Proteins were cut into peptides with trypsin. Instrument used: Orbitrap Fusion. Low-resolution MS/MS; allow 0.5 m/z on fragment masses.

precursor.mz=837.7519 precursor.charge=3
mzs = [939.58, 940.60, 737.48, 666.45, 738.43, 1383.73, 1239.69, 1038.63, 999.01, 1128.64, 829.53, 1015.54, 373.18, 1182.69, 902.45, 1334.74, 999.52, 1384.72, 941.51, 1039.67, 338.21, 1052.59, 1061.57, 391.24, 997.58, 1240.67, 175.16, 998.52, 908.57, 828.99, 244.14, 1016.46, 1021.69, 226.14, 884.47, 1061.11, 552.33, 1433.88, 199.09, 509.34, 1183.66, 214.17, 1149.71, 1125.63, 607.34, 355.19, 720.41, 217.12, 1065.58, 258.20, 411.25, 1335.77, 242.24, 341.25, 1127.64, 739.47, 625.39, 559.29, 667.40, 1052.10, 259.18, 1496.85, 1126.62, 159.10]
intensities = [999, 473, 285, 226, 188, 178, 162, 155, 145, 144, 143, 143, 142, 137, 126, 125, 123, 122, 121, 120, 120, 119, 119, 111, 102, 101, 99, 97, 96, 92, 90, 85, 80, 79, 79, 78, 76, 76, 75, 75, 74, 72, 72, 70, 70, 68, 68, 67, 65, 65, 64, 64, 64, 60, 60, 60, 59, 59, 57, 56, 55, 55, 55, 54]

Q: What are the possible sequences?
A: SSSEPAGGGATILGSGGSVTTANTIYR - 0.99

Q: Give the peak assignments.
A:
175.16	y1 or b2
226.14	y3++
244.14	b3-H2O
338.21	y2
373.18	b4-H2O
391.24	b4
552.33	y4
559.29	b6
666.45	y5
667.40	y5 isotope
720.41	y6-NH3
737.48	y6
884.47	b11-H2O
902.45	b11
939.58	y8
940.60	y8 isotope
997.58	b12-H2O
1015.54	b12
1016.46	b12 isotope
1021.69	y9-NH3
1038.63	y9
1039.67	y9 isotope
1052.10	y23-H2O++
1061.11	y23++
1128.64	b13
1182.69	y11
1183.66	y11 isotope
1239.69	y12
1240.67	y12 isotope
1383.73	y14
1384.72	y14 isotope
1496.85	y15

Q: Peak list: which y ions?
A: y2, y3, y4, y5, y6, y8, y9, y11, y12, y14, y15 and y23.

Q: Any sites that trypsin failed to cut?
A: Count: 0.

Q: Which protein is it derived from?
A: Uncharacterized protein (Nmar_1127, A9A4P5), residues 107 to 133.

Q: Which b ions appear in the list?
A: b4, b6, b11, b12 and b13.